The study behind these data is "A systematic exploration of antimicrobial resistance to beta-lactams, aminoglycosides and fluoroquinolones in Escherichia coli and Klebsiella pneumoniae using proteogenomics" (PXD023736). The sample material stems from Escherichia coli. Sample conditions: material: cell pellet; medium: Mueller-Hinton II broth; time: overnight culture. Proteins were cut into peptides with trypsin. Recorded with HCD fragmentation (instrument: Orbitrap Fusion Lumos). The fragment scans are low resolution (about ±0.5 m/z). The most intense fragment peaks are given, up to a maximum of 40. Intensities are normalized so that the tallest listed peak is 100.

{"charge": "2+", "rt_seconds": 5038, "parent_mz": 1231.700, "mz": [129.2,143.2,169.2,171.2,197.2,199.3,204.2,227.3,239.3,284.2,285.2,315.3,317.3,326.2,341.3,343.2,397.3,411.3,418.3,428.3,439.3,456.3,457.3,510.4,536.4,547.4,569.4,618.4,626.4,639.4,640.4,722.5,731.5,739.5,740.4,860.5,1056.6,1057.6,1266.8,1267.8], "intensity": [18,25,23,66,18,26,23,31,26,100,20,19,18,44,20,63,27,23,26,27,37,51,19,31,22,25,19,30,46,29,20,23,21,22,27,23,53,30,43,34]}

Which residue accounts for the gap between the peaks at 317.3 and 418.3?
The gap comes to 101.0. The residue that fits is threonine (T), residue mass 101.0.

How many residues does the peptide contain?
Number of residues: 24.

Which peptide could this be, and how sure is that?
AVLLGGDILDTQPLPVELAETLGK
Confidence in the match: highly likely
Next best: none in contention

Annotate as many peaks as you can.
129.2 (y1-H2O) | 143.2 (a2) | 171.2 (b2) | 204.2 (y2) | 284.2 (b3) | 317.3 (y3) | 397.3 (b4) | 418.3 (y4) | 547.4 (y5) | 618.4 (y6) | 626.4 (b7) | 722.5 (b8-NH3) | 731.5 (y7) | 739.5 (b8) | 860.5 (y8) | 1056.6 (y10) | 1057.6 (y10 isotope) | 1266.8 (y12) | 1267.8 (y12 isotope)

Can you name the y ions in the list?
y2, y3, y4, y5, y6, y7, y8, y10 and y12.

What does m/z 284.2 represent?
At m/z 284.2 the ion is b3, which denotes the first 3 residues (AVL), charge 1+.

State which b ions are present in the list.
b2, b3, b4, b7 and b8.

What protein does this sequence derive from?
D-2-hydroxyglutarate dehydrogenase (ydiJ, P77748), residues 182 to 205.